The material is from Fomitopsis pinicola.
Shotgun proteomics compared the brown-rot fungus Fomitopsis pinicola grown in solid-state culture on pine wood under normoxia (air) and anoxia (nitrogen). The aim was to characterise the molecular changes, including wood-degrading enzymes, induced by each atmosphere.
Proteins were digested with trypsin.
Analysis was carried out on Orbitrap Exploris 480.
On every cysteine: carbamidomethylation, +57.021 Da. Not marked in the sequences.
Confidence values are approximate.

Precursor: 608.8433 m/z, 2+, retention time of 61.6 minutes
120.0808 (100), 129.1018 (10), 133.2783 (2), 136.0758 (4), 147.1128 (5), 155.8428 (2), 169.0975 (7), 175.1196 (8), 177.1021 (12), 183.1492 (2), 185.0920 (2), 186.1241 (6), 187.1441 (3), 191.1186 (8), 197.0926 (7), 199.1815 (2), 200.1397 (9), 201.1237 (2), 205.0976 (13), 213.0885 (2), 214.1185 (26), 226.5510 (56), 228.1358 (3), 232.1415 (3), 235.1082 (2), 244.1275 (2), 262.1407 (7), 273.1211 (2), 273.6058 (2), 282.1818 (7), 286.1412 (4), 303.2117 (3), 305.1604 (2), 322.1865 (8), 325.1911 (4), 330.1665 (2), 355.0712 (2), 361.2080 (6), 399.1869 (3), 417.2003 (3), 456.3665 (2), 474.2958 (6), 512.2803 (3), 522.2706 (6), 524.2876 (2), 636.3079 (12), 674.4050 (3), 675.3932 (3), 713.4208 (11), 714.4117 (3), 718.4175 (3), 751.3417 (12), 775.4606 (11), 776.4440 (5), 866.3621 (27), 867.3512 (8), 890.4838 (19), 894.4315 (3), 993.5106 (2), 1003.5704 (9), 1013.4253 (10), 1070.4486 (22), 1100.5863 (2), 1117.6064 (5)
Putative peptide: VNIDTSILVDK, 0.99
Modified residues: none | Mass error: +0.8 ppm | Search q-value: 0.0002 | Order not shown by the fragments: S6-I7
Marked peaks:
120.0808 100 ?
129.1018 10 y1-H2O
133.2783 2 ?
136.0758 4 ?
147.1128 5 y1
155.8428 2 ?
169.0975 7 ?
175.1196 8 ?
177.1021 12 ?
183.1492 2 ?
185.0920 2 ?
186.1241 6 a2
187.1441 3 ?
191.1186 8 ?
197.0926 7 b2-NH3
199.1815 2 ?
200.1397 9 ?
201.1237 2 ?
205.0976 13 ?
213.0885 2 ?
214.1185 26 b2
226.5510 56 ?
228.1358 3 ?
232.1415 3 ?
235.1082 2 ?
244.1275 2 y2-H2O
262.1407 7 y2
273.1211 2 ?
273.6058 2 ?
282.1818 7 ?
286.1412 4 ?
303.2117 3 ?
305.1604 2 ?
322.1865 8 ?
325.1911 4 ?
330.1665 2 internal-IDT
355.0712 2 ?
361.2080 6 y3
399.1869 3 ?
417.2003 3 internal-IDTS
456.3665 2 ?
474.2958 6 y4
512.2803 3 ?
522.2706 6 ?
524.2876 2 ?
636.3079 12 ?
674.4050 3 y6
675.3932 3 ?
713.4208 11 ?
714.4117 3 ?
718.4175 3 ?
751.3417 12 ?
775.4606 11 y7
776.4440 5 ?
866.3621 27 ?
867.3512 8 ?
890.4838 19 y8
894.4315 3 ?
993.5106 2 ?
1003.5704 9 y9
1013.4253 10 ?
1070.4486 22 ?
1100.5863 2 y10-NH3
1117.6064 5 y10
Probable second peptide in the scan: FGFDDNAEFR (2+), giving y1 175.1196, b2 205.0976, y2 322.1865, y4 522.2706, y5 636.3079, y6 751.3417, y7 866.3621, y9 1070.4486